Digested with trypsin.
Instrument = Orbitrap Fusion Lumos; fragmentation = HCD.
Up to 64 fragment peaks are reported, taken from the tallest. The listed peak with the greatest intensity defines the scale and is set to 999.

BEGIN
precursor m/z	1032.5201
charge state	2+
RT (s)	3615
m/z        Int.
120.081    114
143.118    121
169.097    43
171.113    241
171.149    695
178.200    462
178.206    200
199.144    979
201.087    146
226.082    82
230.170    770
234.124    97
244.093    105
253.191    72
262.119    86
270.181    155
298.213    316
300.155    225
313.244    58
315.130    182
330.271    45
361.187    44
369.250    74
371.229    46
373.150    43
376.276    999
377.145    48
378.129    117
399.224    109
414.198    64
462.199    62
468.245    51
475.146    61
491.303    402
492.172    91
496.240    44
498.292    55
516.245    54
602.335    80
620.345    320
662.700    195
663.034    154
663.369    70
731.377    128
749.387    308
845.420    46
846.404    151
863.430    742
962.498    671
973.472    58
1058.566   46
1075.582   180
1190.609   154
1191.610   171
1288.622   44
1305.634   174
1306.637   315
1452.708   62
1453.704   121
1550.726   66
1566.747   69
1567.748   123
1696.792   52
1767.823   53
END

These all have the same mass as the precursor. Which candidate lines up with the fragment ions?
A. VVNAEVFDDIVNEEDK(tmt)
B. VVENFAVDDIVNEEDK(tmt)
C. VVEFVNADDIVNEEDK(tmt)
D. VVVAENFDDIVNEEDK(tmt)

Which one? D, VVVAENFDDIVNEEDK(tmt). Matched b and y ions stand at 11 for A, 10 for B, 10 for C and 15 for D.

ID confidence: firm
Marked peaks: 120.081 is imm. F; 143.118 is int VA-CO; 171.113 is int VA; 171.149 is a(2); 199.144 is b(2); 201.087 is int AE; 226.082 is int EN-H2O; 230.170 is intact tag; 234.124 is int NF-CO; 244.093 is int EN; 262.119 is int NF; 270.181 is int VVA; 298.213 is b(3); 300.155 is int VAE; 315.130 is int AEN; 369.250 is b(4); 376.276 is y(1); 377.145 is int NFD; 378.129 is int FDD; 399.224 is int VVAE; 414.198 is int VAEN; 462.199 is int AENF; 491.303 is y(2); 492.172 is int NFDD; 498.292 is b(5); 602.335 is y(3)-H2O; 620.345 is y(3); 731.377 is y(4)-H2O; 749.387 is y(4); 845.420 is y(5)-H2O; 846.404 is y(5)-NH3; 863.430 is y(5); 962.498 is y(6); 1058.566 is y(7)-NH3; 1075.582 is y(7); 1190.609 is y(8); 1191.610 is y(8) isotope; 1305.634 is y(9); 1452.708 is y(10); 1566.747 is y(11); 1567.748 is y(11) isotope